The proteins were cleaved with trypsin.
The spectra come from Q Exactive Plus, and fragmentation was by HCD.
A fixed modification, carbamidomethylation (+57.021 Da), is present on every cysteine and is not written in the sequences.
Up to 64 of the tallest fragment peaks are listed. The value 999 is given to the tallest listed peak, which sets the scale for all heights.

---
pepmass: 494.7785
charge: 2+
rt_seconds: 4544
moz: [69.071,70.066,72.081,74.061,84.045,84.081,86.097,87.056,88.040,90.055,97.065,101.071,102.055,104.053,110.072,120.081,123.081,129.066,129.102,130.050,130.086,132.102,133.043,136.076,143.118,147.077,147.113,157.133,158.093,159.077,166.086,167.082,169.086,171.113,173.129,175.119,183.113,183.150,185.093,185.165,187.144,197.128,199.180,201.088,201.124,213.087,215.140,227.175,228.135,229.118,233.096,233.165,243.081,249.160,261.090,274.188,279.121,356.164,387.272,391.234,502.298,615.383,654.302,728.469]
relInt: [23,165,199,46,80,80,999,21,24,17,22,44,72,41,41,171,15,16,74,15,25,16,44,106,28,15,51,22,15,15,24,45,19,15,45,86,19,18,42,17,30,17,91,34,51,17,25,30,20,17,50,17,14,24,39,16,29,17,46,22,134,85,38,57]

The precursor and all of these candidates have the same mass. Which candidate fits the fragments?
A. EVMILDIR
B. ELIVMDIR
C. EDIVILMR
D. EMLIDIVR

It's D: EMLIDIVR. Matched b and y fragment ions: 2 for A, 1 for B, 1 for C and 7 for D.

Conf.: 99%
Peak assignments:
* 72.08 = immonium V
* 84.05 = immonium E-H2O
* 86.10 = immonium L/I
* 88.04 = immonium D
* 102.06 = a1
* 104.05 = immonium M
* 158.09 = y1-NH3
* 175.12 = y1
* 199.18 = internal LI-CO
* 201.12 = internal ID-CO
* 227.18 = internal LI
* 229.12 = internal ID
* 233.10 = a2
* 243.08 = b2-H2O
* 261.09 = b2
* 274.19 = y2
* 356.16 = b3-H2O
* 387.27 = y3
* 502.30 = y4
* 615.38 = y5
* 728.47 = y6